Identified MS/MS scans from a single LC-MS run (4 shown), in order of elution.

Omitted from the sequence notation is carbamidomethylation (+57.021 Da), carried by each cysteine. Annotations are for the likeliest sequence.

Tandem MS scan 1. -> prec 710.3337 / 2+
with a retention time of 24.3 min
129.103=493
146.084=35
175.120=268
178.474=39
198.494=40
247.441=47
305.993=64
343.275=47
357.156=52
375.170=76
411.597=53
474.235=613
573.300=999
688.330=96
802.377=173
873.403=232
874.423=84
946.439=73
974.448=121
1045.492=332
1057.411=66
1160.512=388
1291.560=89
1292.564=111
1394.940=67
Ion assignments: 175.120 y1, 474.235 y4, 573.300 y5, 688.330 y6, 802.377 y7, 873.403 y8, 974.448 y9, 1045.492 y10, 1160.512 y11, 1291.560 y12, 375.170 b3, 946.439 b9, 357.156 b3-H2O, 1292.564 y12 13C
Likeliest peptide: KMDATANDVPSDR
Match confidence: 99%

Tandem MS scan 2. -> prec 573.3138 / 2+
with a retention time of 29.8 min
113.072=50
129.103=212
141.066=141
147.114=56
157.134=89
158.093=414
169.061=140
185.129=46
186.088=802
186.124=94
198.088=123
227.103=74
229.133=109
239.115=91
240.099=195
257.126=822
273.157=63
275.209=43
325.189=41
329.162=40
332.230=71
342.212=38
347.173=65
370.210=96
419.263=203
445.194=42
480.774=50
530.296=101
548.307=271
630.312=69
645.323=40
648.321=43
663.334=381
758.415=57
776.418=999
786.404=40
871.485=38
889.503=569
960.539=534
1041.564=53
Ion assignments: 147.114 y1, 275.209 y2, 332.230 y3, 419.263 y4, 548.307 y5, 663.334 y6, 776.418 y7, 889.503 y8, 960.539 y9, 480.774 y9++, 186.088 b2, 257.126 b3, 370.210 b4, 129.103 y1-H2O, 530.296 y5-H2O, 645.323 y6-H2O, 758.415 y7-H2O, 871.485 y8-H2O, 169.061 b2-NH3, 239.115 b3-H2O, 240.099 b3-NH3, 158.093 a2, 229.133 a3, 342.212 a4, 157.134 int(AI-CO), 185.129 int(AI), 186.124 int(GK), 273.157 int(SGK), 445.194 int(LDES)
Likeliest peptide: NAAILDESGKK
Match confidence: 99%

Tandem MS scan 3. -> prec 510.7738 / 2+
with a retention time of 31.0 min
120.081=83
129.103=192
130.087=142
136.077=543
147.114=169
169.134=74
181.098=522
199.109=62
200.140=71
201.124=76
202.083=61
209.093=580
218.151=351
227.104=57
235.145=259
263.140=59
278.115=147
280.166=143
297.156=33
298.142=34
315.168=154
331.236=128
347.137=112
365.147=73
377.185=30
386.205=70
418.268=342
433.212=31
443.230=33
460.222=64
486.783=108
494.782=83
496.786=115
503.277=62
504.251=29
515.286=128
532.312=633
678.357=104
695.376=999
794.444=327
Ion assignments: 147.114 y1, 218.151 y2, 331.236 y3, 418.268 y4, 532.312 y5, 695.376 y6, 794.444 y7, 227.104 b2, 129.103 y1-H2O, 130.087 y1-NH3, 200.140 y2-H2O, 201.124 y2-NH3, 515.286 y5-NH3, 209.093 b2-H2O, 199.109 a2, 202.083 int(NS), 235.145 int(VY-CO), 263.140 int(VY), 278.115 int(YN), 297.156 int(NSL-H2O), 315.168 int(NSL), 347.137 int(YNS-H2O), 365.147 int(YNS), 377.185 int(VYN), 386.205 int(NSLA), 136.077 immonium Y
Likeliest peptide: EPVYNSLAK
Match confidence: 99%

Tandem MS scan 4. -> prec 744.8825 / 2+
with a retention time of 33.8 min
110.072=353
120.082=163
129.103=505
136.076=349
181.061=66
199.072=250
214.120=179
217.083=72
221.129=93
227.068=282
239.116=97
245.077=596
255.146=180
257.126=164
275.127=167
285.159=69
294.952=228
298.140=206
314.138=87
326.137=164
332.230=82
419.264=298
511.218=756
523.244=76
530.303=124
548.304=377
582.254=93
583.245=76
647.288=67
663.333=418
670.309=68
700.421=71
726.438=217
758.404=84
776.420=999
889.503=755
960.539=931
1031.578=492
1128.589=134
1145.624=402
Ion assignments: 332.230 y3, 419.264 y4, 548.304 y5, 663.333 y6, 776.420 y7, 889.503 y8, 960.539 y9, 1031.578 y10, 1145.624 y11, 245.077 b2, 129.103 y1-H2O, 758.404 y7-H2O, 1128.589 y11-NH3, 227.068 b2-H2O, 326.137 b3-H2O, 511.218 b5-H2O, 582.254 b6-H2O, 217.083 a2, 214.120 int(VN), 257.126 int(NAA), 285.159 int(VNA)
Likeliest peptide: EDVNAAILDESGKK
Match confidence: 99%

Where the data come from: Biological source: Homo sapiens. Acquired with HCD fragmentation.